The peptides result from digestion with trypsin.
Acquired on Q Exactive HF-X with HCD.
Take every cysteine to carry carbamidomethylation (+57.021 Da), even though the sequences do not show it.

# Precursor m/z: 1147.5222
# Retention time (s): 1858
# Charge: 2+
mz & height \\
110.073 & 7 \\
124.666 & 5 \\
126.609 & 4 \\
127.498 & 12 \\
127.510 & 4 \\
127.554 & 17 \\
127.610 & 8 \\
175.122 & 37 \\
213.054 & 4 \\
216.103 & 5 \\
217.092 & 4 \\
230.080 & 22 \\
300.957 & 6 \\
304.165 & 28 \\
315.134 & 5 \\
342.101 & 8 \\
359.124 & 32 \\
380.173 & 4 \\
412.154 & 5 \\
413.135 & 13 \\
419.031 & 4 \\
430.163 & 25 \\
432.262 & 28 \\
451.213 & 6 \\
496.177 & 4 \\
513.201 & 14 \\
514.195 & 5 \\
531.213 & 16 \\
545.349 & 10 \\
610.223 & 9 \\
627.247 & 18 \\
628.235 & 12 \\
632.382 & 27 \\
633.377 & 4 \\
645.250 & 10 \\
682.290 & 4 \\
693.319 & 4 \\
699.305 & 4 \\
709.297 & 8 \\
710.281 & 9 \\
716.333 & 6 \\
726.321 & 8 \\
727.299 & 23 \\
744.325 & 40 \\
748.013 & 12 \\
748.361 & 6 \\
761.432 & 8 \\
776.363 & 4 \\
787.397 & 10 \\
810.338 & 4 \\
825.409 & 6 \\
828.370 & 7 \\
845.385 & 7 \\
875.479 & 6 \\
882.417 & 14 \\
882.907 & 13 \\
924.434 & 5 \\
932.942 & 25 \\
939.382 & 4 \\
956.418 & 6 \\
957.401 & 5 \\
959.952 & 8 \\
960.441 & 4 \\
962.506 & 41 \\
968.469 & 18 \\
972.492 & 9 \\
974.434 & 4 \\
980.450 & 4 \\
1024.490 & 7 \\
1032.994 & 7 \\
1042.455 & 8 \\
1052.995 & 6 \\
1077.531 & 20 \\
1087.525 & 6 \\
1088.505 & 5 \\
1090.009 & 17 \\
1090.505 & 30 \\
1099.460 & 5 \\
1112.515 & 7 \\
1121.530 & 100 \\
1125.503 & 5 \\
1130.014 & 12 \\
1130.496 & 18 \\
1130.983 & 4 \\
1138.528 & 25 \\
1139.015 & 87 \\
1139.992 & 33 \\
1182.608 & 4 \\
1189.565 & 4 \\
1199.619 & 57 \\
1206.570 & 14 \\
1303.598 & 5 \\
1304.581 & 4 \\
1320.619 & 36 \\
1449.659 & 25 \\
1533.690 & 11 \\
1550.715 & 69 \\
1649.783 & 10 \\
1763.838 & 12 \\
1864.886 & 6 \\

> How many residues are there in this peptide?
It has 20 residues.

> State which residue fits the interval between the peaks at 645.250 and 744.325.
Observed 99.075, residue mass 99.068, matched to valine (V).

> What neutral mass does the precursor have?
That works out to 2293.030 Da: (m/z − 1.00728) × 2.

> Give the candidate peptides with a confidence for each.
  DNEATNVTENEDSNESLKER 0.99

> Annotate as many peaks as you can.
175.122 y1
213.054 b2-NH3
216.103 internal TN
230.080 b2
304.165 y2
315.134 internal NEA
342.101 b3-NH3
359.124 b3
412.154 b4-H2O
413.135 b4-NH3
430.163 b4
432.262 y3
513.201 b5-H2O
531.213 b5
545.349 y4
627.247 b6-H2O
628.235 b6-NH3
632.382 y5
645.250 b6
716.333 y12-H2O(2+)
726.321 b7-H2O
727.299 b7-NH3
744.325 b7
761.432 y6
875.479 y7
882.417 y15(2+)
924.434 y16-NH3(2+)
932.942 y16(2+)
956.418 b9-H2O
957.401 b9-NH3
959.952 y17-NH3(2+)
962.506 y8
968.469 y17(2+)
1077.531 y9
1090.009 y19(2+)
1090.505 y19(2+) M+1
1139.015 precursor-NH3(2+)
1206.570 y10
1303.598 y11-NH3
1320.619 y11
1449.659 y12
1533.690 y13-NH3
1550.715 y13
1649.783 y14
1763.838 y15
1864.886 y16